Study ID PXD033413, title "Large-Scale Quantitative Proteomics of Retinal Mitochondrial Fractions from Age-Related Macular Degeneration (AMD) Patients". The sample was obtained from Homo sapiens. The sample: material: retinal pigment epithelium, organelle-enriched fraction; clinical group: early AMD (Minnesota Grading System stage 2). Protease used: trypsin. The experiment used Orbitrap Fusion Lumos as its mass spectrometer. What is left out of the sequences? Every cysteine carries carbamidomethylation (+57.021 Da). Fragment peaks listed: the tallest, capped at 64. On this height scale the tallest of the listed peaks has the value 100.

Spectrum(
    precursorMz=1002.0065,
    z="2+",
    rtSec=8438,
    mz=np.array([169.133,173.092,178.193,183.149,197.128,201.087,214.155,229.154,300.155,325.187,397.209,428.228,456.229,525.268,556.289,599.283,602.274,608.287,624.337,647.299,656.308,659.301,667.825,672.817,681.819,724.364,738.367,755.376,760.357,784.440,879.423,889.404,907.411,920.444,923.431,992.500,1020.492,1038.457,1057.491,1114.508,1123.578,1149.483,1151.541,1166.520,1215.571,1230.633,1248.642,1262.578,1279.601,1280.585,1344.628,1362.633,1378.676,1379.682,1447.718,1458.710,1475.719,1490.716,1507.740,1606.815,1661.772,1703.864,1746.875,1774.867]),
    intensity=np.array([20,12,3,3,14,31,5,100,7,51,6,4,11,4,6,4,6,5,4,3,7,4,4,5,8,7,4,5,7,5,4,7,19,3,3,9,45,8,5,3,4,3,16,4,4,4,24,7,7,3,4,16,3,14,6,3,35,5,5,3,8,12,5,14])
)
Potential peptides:
#1 AEVPVQMPYGFHGTFIPI - 0.99
Intensity explained: 50% | Backbone bonds with an ion: 9 of 17 | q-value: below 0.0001 | From protein: Carotenoid-cleaving dioxygenase, mitochondrial (BCO2, Q9BYV7) | Protein positions: 562-579 | Measured neutral mass: 2001.998 Da
What each peak is: 173.09 (a2), 201.09 (b2), 229.15 (y2), 300.16 (b3), 325.19 (internal PVQ), 397.21 (b4), 456.23 (internal PVQM), 602.27 (internal PYGFH), 624.34 (b6), 755.38 (b7), 784.44 (y7), 879.42 (b16-NH3++), 1230.63 (y11-H2O), 1248.64 (y11), 1379.68 (y12), 1490.72 (y13-NH3), 1507.74 (y13), 1606.82 (y14), 1661.77 (b15), 1703.86 (y15), 1746.88 (a16), 1774.87 (b16)